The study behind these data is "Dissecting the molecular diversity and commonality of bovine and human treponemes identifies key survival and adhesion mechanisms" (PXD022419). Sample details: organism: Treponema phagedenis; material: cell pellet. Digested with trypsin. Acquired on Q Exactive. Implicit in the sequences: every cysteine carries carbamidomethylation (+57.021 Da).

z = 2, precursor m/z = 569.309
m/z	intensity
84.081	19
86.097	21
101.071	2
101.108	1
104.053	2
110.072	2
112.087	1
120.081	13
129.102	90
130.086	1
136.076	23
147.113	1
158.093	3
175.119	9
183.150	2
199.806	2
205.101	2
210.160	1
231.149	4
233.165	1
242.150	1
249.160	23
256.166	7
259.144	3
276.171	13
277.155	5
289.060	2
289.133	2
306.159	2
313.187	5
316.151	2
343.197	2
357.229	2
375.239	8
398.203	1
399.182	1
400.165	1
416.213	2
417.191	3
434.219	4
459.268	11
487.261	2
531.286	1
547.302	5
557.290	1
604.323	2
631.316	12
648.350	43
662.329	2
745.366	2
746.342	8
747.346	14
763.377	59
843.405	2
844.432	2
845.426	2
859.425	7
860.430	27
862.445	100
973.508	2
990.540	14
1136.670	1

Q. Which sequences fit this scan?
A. FKVDTLQMR (0.99)

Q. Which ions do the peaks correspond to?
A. y1 (175.119); y2 (306.159); y3 (434.219); y4 (547.302); y5 (648.350); y6 (763.377); y7 (862.445); y8 (990.540); b2 (276.171); b3 (375.239); y1-17 (158.093); y2-17 (289.133); y3-17 (417.191); y6-18 (745.366); y7-18 (844.432); y7-17 (845.426); y8-17 (973.508); y8-17(2+) (487.261); b2-17 (259.144); b3-18 (357.229); int(LQ) (242.150); int(VDT) (316.151); int(KVD) (343.197); immonium K-17 (84.081); immonium L/I (86.097); immonium Q (101.071); immonium K (101.108); immonium M (104.053); immonium R-17 (112.087); immonium F (120.081)

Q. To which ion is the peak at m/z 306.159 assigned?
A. The annotation at m/z 306.159 is y2, which stands for the last 2 residues (MR), charge 1+.